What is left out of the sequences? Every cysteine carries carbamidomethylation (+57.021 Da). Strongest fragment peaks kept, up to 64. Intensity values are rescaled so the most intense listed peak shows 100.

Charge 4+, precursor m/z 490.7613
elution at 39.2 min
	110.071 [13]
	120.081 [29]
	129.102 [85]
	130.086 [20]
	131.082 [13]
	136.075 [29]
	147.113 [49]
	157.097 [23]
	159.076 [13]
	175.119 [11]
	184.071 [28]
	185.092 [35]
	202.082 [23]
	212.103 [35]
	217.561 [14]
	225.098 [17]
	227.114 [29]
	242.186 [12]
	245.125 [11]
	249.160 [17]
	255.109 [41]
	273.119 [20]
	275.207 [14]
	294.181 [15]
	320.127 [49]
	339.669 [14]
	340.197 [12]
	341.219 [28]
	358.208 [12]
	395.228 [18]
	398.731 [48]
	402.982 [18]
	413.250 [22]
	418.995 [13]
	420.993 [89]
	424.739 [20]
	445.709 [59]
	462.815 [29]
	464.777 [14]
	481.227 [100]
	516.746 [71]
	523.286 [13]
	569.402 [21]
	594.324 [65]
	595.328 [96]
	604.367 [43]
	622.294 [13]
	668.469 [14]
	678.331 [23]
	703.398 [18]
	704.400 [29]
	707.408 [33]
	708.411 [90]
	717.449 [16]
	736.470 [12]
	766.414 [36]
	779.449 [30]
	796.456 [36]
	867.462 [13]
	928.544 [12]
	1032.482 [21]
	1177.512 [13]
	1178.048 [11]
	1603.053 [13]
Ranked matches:
#1 SHRPAEPDAAPNLSELKK (0.99)
Modifications: none; Elemental formula: C84H138N26O28; Monoisotopic mass: 1959.0174 Da; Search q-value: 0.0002; Measured neutral mass: 1959.016 Da
Ion assignments: y1 (147.113), y2 (275.207), y5 (604.367), y6 (717.449), y8 (928.544), y8++ (464.777), b2 (225.098), b6 (678.331), b6++ (339.669), b8++ (445.709), b9++ (481.227), b10 (1032.482), b10++ (516.746), b12++ (622.294), y1-H2O (129.102), y1-NH3 (130.086), H immonium (110.071)

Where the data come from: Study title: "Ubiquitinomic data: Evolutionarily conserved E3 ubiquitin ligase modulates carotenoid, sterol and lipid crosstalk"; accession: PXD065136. Species: Phaffia rhodozyma. Recorded for this sample: strain: CBS 6938; genotype: wild type; material: cells; time: 12 h culture; extract: K-ε-GG ubiquitin remnant peptide enrichment. Protein cleavage by trypsin. How were the spectra acquired? On Q Exactive HF-X, using HCD.